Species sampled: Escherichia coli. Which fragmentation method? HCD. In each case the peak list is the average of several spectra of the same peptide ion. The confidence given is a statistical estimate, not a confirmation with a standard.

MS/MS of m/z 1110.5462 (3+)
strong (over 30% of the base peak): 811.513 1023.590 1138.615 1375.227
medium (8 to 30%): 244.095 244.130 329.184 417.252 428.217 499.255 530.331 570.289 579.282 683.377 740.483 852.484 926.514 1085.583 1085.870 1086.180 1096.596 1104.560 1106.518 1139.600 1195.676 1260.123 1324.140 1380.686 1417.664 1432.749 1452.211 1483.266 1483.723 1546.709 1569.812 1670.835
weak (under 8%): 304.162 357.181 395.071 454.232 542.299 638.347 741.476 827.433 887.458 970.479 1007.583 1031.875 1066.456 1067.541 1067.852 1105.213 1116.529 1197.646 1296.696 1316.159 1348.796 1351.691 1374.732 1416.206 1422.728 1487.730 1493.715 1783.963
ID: AGDIAAAIGLKDVTTGDTLC(+305.07)DPDAPIILER (confident, 99%)
Modified residues: glutathionylation on C20
Chemical formula: C140H233N37O52S2
Intensity explained: 60%
Backbone bonds with an ion: 20 of 29
Labelled peaks: [(244.095, "b3"), (244.130, "internal KD"), (304.162, "y2"), (329.184, "a4"), (357.181, "b4"), (417.252, "y3"), (428.217, "b5"), (499.255, "b6"), (530.331, "y4"), (542.299, "a7"), (570.289, "b7"), (683.377, "b8"), (740.483, "y6"), (741.476, "y6 M+1"), (811.513, "y7"), (827.433, "b18-NH3^2"), (926.514, "y8"), (1023.590, "y9"), (1096.596, "b12"), (1104.560, "precursor-H2O^3"), (1138.615, "y10"), (1139.600, "y10 M+1"), (1195.676, "b13"), (1296.696, "b14"), (1324.140, "y22^2"), (1380.686, "y23^2"), (1416.206, "y24^2"), (1546.709, "y11"), (1569.812, "b17"), (1670.835, "b18"), (1783.963, "b19")]